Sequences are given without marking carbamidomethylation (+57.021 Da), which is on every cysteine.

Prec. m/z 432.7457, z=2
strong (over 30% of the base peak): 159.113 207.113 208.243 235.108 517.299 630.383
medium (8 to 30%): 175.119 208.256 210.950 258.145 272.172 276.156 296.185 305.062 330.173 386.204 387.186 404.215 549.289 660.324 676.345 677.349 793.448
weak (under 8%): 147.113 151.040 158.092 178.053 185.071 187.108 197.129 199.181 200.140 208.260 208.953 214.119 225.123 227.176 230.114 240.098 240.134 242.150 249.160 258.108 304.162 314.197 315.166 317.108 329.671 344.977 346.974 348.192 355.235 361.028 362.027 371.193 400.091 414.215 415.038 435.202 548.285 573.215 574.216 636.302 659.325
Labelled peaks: 147.11 [y1 +K], 276.16 [y2 +E], 404.22 [y3 +Q], 517.30 [y4 +L], 630.38 [y5 +I], 793.45 [y6 +Y], 235.11 [b2 +AY], 348.19 [b3 +I], 258.15 [y2-H2O], 386.20 [y3-H2O], 387.19 [y3-NH3], 207.11 [a2], 199.18 [int IL-CO], 227.18 [int IL], 230.11 [int QE-CO], 240.10 [int QE-H2O], 242.15 [int LQ], 258.11 [int QE], 355.24 [int ILQ], 371.19 [int LQE]
Proposed sequence: AYILQEK (98%)
PTMs: none
Elemental formula: C40H65N9O12
Error: +1.8 ppm
Bonds covered: 6 of 6
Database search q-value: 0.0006
Observed mass: 863.477 Da
Residues the ladder does not order: none

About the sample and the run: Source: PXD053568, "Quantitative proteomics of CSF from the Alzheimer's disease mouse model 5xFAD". This one is from Mus musculus. The sample: material: cerebrospinal fluid. Enzyme: trypsin. Recorded with HCD fragmentation (instrument: Q Exactive HF).